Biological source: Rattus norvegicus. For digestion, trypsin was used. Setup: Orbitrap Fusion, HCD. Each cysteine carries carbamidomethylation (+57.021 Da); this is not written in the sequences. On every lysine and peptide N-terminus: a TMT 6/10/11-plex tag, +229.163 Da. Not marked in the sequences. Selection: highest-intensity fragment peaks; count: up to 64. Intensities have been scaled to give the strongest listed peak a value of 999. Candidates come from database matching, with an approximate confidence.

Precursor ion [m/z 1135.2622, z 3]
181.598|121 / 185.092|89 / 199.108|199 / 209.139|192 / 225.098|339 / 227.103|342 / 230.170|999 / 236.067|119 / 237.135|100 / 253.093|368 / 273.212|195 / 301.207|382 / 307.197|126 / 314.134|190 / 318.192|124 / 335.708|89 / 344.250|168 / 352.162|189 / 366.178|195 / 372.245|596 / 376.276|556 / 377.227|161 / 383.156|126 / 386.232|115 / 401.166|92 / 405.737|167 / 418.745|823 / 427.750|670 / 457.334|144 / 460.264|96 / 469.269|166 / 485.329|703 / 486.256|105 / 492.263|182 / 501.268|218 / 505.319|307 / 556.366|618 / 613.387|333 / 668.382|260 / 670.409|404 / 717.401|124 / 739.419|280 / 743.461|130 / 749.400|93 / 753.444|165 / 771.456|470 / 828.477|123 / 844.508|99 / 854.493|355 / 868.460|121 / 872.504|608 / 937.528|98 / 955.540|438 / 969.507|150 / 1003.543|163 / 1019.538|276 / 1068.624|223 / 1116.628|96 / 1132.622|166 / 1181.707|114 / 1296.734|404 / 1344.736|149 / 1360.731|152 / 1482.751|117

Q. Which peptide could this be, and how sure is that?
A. {"AALAGGTTM(+15.99)IIDHVVPEPESSLTEAYEK": "99%"}

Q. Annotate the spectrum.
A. PE-28 internal 199.108, HV-28 internal 209.139, DH-28 internal 225.098, PE internal 227.103, cleaved tag 230.170, HV internal 237.135, DH internal 253.093, a1 273.212, b1 301.207, PES internal 314.134, a2 344.250, DHV internal 352.162, IDH internal 366.178, b2 372.245, y1 376.276, PESS internal 401.166, a3 457.334, b3 485.329, y2 505.319, b4 556.366, b5 613.387, y3 668.382, b6 670.409, y4 739.419, a7 743.461, b13^2+ 749.400, b7-18 753.444, b7 771.456, a8 844.508, b8-18 854.493, y5 868.460, b8 872.504, b9-64 955.540, y6 969.507, b9 1019.538, b10-64 1068.624, b10 1132.622, b11-64 1181.707, b12-64 1296.734, b12 1360.731, y11 1482.751

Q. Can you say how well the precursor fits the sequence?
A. Expected m/z 1135.2618; deviation +0.4 ppm.

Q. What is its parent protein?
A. Dihydropyrimidinase-related protein 3 (Dpysl3, Q62952), residues 95 to 122.

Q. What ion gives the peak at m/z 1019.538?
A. At m/z 1019.538 the ion is b9, which denotes the first 9 residues (AALAGGTTM), charge 1+.

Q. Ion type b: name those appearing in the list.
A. b1, b2, b3, b4, b5, b6, b7, b8, b9, b10, b12 and b13.